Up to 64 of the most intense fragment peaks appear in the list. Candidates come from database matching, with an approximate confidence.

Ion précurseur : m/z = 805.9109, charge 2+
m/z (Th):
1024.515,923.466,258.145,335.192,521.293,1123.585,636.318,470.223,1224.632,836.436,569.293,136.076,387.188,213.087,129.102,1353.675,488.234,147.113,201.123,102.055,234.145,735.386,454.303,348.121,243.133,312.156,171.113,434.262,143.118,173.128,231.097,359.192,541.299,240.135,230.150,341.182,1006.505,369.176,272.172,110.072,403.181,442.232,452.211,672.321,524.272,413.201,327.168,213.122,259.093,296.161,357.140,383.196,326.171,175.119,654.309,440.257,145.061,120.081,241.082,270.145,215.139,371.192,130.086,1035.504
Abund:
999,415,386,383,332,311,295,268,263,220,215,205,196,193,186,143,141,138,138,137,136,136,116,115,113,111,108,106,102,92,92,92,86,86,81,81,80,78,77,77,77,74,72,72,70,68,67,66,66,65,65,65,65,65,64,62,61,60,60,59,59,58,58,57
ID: SGIETVTSTVDSVTSK (0.99)
Modified residues: none; Elemental formula: C66H115N17O29; Backbone bonds with an ion: 14 of 15; Protein's organism: Drosophila melanogaster; Precursor neutral mass: 1609.807 Da; Residues the ladder does not order: S1-G2
Fragment assignments: 102.06 immonium E; 129.10 y1-H2O; 130.09 y1-NH3; 143.12 int. GI-CO; 145.06 b2; 147.11 y1; 171.11 int. GI; 173.13 int. TV-CO; 201.12 int. TV; 213.09 int. ET-H2O; 215.14 int. IE-CO; 230.15 a3; 231.10 int. ET; 234.15 y2; 240.14 b3-H2O; 243.13 int. IE; 258.15 b3; 335.19 y3; 359.19 a4; 369.18 b4-H2O; 387.19 b4; 403.18 int. STVD; 434.26 y4; 470.22 b5-H2O; 488.23 b5; 521.29 y5; 569.29 b6-H2O; 636.32 y6; 735.39 y7; 836.44 y8; 923.47 y9; 1006.51 y10-H2O; 1024.52 y10; 1123.59 y11; 1224.63 y12; 1353.68 y13

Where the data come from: The specimen is from Drosophila melanogaster. Proteins were proteolysed with trypsin. Setup: Q Exactive, HCD.